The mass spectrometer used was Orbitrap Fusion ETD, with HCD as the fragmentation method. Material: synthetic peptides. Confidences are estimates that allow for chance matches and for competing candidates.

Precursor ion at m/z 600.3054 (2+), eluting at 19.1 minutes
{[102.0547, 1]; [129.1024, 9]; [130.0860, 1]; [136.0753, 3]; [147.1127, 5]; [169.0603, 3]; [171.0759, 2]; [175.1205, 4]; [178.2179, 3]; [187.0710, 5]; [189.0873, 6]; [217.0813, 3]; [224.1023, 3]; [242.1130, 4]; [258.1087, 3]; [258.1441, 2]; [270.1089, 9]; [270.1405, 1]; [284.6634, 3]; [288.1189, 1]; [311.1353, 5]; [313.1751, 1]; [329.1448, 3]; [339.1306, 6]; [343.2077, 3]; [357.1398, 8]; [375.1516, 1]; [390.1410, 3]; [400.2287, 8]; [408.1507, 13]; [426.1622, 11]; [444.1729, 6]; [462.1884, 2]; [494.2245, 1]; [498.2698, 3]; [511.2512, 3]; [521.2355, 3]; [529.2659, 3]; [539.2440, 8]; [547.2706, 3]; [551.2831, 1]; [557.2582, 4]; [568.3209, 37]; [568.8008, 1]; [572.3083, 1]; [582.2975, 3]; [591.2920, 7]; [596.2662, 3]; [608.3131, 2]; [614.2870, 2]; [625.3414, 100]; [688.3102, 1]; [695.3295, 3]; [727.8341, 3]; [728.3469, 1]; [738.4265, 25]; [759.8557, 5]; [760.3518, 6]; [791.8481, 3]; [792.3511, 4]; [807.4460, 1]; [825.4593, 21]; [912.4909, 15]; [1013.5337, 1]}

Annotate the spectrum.
175.1205: y1+
343.2077: y3+
400.2287: y4+
568.3209: y6+
284.6634: y6++
625.3414: y7+
313.1751: y7++
738.4265: y8+
825.4593: y9+
912.4909: y10+
1013.5337: y11+
187.0710: b2+
288.1189: b3+
375.1516: b4+
462.1884: b5+
608.3131: y7-NH3+
807.4460: y9-H2O+
498.2698: y11-H2O++
169.0603: b2-H2O+
270.1089: b3-H2O+
357.1398: b4-H2O+
444.1729: b5-H2O+
557.2582: b6-H2O+
102.0547: a1+
171.0759: internal-TS-H2O
189.0873: internal-TS
258.1441: internal-SIG

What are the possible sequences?
EGTSSIGPAGPAR, confident, 99%

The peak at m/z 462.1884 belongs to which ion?
The peak at m/z 462.1884 is b5+: the first 5 residues (EGTSS), charge 1+.